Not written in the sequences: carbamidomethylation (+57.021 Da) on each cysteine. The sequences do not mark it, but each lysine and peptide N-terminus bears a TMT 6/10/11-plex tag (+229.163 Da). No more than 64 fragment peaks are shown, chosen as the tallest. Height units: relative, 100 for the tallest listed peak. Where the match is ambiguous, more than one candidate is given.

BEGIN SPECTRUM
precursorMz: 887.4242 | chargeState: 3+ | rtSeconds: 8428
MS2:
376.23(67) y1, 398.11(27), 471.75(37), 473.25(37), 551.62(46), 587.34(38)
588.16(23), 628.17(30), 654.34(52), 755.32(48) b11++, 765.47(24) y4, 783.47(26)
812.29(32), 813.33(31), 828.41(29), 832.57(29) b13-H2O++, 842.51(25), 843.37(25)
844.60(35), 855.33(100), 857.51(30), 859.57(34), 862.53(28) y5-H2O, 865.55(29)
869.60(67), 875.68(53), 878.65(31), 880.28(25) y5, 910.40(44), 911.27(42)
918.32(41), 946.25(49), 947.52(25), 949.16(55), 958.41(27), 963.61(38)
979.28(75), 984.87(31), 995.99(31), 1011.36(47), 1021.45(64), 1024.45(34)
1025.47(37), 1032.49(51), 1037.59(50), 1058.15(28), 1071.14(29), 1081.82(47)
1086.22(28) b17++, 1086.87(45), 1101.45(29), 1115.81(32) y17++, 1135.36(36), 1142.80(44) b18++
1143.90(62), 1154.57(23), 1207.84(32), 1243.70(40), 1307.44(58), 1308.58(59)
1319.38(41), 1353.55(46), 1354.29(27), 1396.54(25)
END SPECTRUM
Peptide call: ISGPCVVCSCCGDVDFEIK [good]
PTMs: only the fixed ones
Chemical formula: C106[13C]8H184N26[15N]2O36S4
Theoretical neutral mass: 2659.2520 Da
Source protein: Phospholipid scramblase 1 (PLSCR1, O15162)
Residues: 230-248
Taxon: Homo sapiens
Measured neutral mass: 2659.251 Da

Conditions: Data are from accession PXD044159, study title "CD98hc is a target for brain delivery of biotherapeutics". Sampled organism(s): Homo sapiens. Digestion: trypsin. Instrument and fragmentation method: Orbitrap Fusion, CID. Fragment tolerance: 0.5 m/z.